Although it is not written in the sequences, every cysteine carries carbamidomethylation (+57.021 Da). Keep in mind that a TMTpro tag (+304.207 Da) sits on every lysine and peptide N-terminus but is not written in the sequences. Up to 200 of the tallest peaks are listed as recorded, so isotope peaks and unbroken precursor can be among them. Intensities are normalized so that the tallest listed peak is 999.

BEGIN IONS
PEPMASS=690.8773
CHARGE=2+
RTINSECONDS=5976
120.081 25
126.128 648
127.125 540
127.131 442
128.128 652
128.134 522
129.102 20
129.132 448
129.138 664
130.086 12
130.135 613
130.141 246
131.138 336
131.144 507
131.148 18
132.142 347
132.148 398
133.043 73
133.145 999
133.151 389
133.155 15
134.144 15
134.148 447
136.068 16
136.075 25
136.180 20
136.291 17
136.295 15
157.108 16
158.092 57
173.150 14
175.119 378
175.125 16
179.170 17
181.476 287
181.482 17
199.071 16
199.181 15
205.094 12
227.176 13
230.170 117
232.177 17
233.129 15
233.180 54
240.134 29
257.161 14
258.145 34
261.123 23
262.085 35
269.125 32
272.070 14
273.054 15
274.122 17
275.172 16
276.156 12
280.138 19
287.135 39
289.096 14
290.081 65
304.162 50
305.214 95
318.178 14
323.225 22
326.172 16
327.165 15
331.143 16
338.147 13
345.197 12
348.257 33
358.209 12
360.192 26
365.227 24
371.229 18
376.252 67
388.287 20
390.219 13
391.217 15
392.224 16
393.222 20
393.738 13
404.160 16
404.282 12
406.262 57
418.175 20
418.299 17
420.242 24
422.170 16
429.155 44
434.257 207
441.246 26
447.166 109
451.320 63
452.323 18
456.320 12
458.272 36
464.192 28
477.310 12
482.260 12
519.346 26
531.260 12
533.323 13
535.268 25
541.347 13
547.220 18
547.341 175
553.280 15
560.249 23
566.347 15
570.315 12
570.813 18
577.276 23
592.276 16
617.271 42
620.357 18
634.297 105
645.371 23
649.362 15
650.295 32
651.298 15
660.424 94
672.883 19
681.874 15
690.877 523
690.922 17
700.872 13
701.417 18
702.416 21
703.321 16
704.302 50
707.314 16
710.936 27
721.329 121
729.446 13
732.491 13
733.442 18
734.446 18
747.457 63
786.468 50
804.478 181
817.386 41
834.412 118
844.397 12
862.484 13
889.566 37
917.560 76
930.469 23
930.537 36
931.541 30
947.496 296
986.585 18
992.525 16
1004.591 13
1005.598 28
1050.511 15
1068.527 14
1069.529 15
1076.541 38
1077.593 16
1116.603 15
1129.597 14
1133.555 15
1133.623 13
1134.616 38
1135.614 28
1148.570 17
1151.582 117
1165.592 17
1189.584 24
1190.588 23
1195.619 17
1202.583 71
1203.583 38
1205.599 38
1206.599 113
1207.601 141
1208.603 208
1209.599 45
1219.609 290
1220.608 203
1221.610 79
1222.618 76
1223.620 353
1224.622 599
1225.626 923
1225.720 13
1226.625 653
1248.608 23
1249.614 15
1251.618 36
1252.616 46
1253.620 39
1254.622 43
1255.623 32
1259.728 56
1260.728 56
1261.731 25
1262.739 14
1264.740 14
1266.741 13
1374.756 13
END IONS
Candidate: EILSGLCER (confidence 99%)
Modified residues: only the fixed ones
Molecular formula: C52[13C]7H102N14[15N]2O19S
Calculated monoisotopic mass: 1379.7403 Da
Matched intensity: 63%
Cleavages seen: 8 of 8
Order taken from the database: none
Peak assignments:
ion	m/z
y1	175.119
y2	304.162
y3	464.192
y4	577.276
y5	634.297
y6	721.329
y7	834.412
y8	947.496
b1	434.257
b2	547.341
b3	660.424
b4	747.457
b5	804.478
b6	917.560
b7	1077.593
y1-H2O	157.108
y1-NH3	158.092
y2-NH3	287.135
y3-NH3	447.166
y4-NH3	560.249
y4-H2O++	280.138
y5-NH3	617.271
y6-H2O	703.321
y6-NH3	704.302
y7-NH3	817.386
y8-NH3	930.469
b4-H2O	729.446
b5-H2O	786.468
a1	406.262
a2	519.346
a6	889.566
precursor-H2O++	681.874
precursor++	690.877
internal LSG-H2O	240.134
internal LSG	258.145
internal GLC	331.143
internal ILSG	371.229
internal SGLC	418.175
C(cam) immonium	133.043
whole tag	305.214
reporter ion	126.128
reporter ion	127.125
reporter ion	127.131
reporter ion	128.128
reporter ion	128.134
reporter ion	129.132
reporter ion	129.138
reporter ion	130.135
reporter ion	130.141
reporter ion	131.138
reporter ion	131.144
reporter ion	131.148
reporter ion	132.142
reporter ion	132.148
reporter ion	133.145
reporter ion	133.151
reporter ion	133.155
reporter ion	134.144
reporter ion	134.148

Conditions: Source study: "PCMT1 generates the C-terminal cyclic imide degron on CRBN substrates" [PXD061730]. Species in the dataset: Homo sapiens and Mus musculus. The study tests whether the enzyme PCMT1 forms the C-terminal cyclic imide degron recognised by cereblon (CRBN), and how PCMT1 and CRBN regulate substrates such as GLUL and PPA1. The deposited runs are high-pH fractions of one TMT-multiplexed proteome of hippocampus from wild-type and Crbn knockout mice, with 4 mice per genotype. Protease: trypsin. Fragment spectra were generated by HCD and measured on Orbitrap Eclipse.